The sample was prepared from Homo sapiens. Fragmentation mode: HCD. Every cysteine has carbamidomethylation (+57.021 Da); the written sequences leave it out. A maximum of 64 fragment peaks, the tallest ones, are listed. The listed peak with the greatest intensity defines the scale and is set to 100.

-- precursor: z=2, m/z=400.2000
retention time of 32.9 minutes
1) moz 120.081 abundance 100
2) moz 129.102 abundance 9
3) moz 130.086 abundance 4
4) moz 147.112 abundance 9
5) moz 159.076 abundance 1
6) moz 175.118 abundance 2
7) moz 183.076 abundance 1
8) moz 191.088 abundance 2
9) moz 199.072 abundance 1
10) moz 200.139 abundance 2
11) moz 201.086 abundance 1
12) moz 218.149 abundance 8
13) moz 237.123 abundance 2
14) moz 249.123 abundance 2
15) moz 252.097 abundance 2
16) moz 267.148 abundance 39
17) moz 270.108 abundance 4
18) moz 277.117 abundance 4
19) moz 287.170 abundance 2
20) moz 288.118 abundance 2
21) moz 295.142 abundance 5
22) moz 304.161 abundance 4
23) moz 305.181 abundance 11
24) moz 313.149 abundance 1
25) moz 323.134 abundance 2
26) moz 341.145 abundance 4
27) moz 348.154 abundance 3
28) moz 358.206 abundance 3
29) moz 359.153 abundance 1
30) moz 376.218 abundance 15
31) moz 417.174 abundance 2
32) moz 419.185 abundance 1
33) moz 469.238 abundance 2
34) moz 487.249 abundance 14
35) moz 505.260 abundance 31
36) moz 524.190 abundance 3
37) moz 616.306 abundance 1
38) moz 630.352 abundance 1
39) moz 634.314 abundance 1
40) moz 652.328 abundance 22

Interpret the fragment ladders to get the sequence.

The precursor, m/z 400.2000 with charge state 2+, has neutral mass 798.385 Da.

y series read C-terminus first; origin at water plus a proton (19.018):
y1 147.112: +128.094 = K
y2 218.149: +71.037 = A
y3 305.181: +87.032 = S
y4 376.218: +71.037 = A
y5 505.260: +129.042 = E
y6 652.328: +147.068 = F
Difference between MH+ and the last y ion: 147.06 = F

Answer: the peptide is FFEASAK, with calculated mass 798.391 Da.

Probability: 99%
Peak labels:
ion	m/z
imm F	120.081
y1-H2O	129.102
y1-NH3	130.086
y1	147.112
int AS	159.076
int EA-H2O	183.076
y2-H2O	200.139
int EA	201.086
y2	218.149
int FE-CO	249.123
a2	267.148
int EAS-H2O	270.108
int FE	277.117
y3-H2O	287.170
int EAS	288.118
b2	295.142
y3	305.181
int FEA	348.154
y4-H2O	358.206
int EASA	359.153
y4	376.218
y5-H2O	487.249
y5	505.260
y6-H2O	634.314
y6	652.328